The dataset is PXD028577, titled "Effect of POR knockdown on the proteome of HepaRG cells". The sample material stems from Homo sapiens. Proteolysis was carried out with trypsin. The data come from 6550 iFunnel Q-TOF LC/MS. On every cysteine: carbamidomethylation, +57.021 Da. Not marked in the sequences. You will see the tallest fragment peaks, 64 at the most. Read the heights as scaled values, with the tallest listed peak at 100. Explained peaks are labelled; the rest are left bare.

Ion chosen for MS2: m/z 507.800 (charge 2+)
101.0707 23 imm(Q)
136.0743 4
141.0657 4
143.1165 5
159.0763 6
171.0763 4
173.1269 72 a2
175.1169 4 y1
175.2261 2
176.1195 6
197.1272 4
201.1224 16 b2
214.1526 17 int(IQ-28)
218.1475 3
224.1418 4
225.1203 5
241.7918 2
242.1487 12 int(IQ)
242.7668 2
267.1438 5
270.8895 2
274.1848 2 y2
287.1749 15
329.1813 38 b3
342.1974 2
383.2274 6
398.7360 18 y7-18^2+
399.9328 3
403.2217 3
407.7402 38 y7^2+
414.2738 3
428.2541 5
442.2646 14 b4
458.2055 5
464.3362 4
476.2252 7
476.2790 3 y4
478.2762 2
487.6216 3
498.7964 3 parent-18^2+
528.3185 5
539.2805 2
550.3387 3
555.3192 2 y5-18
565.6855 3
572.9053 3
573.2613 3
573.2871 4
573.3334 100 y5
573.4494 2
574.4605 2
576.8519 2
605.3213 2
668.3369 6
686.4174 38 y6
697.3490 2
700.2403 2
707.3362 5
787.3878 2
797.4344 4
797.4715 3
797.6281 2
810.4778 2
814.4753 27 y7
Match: SIQLPTTVR [0.99]
Elemental formula: C44H79N13O14
Share of listed intensity explained: 71%
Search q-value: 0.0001
Protein's organism: Homo sapiens
Residues whose order the peaks leave open: S1-I2